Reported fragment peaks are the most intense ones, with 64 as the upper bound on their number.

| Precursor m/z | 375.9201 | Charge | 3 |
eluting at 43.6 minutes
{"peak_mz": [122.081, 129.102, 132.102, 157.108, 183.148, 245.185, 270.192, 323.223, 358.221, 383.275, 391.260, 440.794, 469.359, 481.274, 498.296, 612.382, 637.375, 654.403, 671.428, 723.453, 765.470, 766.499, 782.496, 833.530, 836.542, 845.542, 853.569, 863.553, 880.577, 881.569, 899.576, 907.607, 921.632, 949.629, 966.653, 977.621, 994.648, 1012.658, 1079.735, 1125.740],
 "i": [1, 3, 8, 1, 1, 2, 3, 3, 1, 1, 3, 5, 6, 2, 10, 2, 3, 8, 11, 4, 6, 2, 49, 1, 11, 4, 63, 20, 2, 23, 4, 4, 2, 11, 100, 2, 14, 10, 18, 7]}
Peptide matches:
1) RLLDRKVLL (high, 99%)
Calculated monoisotopic mass: 1124.7394 Da | Mass error: -0.8 ppm | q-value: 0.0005 | Source protein: Golgi phosphoprotein 3-like (GOLPH3L, Q9H4A5) | Neutral mass: 1124.738 Da | Order taken from the database: R1-L2, D4-R5
Fragment assignments:
132.102: y1
245.185: y2
270.192: b2
383.275: b3
481.274: b4-17
637.375: b5-17
654.403: b5
765.470: b6-17
782.496: b6
853.569: a7
863.553: b7-18
881.569: b7
966.653: a8
977.621: b8-17
994.648: b8
1125.740: prec

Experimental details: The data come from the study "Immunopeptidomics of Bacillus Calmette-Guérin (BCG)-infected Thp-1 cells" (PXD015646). Conditions of this sample: organism: Homo sapiens infected with Mycobacterium bovis BCG; strain: THP-1; material: macrophage-like cells (PMA-differentiated); treatment: infection with BCG-GFP; extract: HLA class I-bound peptides (W6/32 immunoprecipitation); fraction: pooled odd HPLC fractions. Data were acquired on peptides that had not been treated with a protease. Spectra from Orbitrap Fusion Lumos.